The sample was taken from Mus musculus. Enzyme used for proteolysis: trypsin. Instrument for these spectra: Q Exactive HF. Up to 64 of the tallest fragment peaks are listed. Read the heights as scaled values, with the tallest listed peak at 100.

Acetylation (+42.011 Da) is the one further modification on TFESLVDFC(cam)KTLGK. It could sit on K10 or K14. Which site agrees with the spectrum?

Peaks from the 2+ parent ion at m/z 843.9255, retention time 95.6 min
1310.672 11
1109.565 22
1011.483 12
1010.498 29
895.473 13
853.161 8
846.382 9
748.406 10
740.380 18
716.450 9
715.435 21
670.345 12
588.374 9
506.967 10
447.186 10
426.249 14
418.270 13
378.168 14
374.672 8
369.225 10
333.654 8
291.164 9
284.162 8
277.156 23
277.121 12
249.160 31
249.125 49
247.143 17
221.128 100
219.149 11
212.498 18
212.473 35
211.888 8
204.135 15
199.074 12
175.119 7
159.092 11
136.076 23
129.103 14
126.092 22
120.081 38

Localization to K10 is in line with y2 at 204.135 and y4 at 418.270; localization to K14 is not. Modification site K10, peptide TFESLVDFC(cam)K(ac)TLGK.

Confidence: near certain, 99%
Identified fragments: immonium F = 120.08; immonium K(ac)-NH3 = 126.09; y1-H2O = 129.10; y2 = 204.14; a2 = 221.13; b2 = 249.13; int(FE) = 277.12; b3 = 378.17; y4 = 418.27; b4-H2O = 447.19; y5 = 588.37; y6 = 748.41; y7 = 895.47; y8 = 1010.50; y9 = 1109.57